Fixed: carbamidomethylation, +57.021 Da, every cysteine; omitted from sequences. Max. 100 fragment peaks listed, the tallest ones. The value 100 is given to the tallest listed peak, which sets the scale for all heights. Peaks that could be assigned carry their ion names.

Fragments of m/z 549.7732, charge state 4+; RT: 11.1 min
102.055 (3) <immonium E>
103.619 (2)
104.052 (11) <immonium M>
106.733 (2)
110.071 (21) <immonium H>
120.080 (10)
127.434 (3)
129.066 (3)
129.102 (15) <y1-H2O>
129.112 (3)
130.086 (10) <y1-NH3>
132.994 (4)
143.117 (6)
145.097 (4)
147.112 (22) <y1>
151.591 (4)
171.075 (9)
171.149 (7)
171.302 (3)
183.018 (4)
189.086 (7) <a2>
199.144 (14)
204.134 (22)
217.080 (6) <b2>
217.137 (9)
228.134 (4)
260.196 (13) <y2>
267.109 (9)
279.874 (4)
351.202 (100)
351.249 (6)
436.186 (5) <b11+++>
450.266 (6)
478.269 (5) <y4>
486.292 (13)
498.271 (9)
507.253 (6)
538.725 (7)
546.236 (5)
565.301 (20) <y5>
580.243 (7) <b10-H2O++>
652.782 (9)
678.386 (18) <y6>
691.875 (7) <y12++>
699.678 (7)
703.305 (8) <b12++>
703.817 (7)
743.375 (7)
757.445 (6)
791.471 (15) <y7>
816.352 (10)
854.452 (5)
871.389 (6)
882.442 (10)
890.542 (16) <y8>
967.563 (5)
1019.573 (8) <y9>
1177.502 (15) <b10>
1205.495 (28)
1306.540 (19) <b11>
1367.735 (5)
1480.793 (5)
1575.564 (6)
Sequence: TDMEHLSPEHEVILSSMIK, probability 0.99
Molecular formula: C94H154N24O32S2
Error: +1.6 ppm
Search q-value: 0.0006
Residues the ladder does not order: T1-D2, M3-S7, P8-H10, S16-M17

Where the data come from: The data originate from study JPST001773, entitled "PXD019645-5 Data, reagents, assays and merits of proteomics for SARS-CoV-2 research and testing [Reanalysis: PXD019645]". Proteolysis was carried out with trypsin. The mass spectrometer was Orbitrap Fusion Lumos.